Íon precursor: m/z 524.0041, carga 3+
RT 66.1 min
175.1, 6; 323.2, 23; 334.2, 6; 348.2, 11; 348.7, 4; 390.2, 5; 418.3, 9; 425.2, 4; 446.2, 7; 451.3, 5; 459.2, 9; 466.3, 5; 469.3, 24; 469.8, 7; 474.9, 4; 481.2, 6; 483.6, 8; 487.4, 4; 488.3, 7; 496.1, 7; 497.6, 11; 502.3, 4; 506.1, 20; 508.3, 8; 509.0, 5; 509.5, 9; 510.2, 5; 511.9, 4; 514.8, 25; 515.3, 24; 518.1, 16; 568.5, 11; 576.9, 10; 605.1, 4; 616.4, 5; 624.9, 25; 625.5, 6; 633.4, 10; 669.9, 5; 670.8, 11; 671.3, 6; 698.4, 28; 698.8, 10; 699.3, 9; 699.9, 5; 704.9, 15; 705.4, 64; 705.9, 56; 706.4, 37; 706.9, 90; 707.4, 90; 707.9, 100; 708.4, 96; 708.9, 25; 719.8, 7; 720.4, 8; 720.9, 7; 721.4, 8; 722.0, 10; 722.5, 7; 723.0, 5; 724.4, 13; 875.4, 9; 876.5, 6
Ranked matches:
- [TMTpro]-ISK[TMTpro]PTLFR, 90%
Elemental formula: C61[13C]14H126N14[15N]4O17; Precursor mass error: +0.3 ppm; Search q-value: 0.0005; Stretches of unproven order: S2-K3, P4-L6
Ions assigned: y1 (175.1), a1 (390.2), b1 (418.3), b3^2 (469.3), b2-H2O (487.4), y7^2 (576.9), b6^2 (624.9), y5 (633.4), b7^2 (698.4)

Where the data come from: Organism: Streptomyces formicae. Conditions of this sample: material: whole-cell biomass; medium: SFM agar; time: 5 days growth. Enzyme used for proteolysis: trypsin. How were the spectra acquired? On Orbitrap Eclipse, using CID. Fragment masses are of low resolution, good to about 0.5 m/z.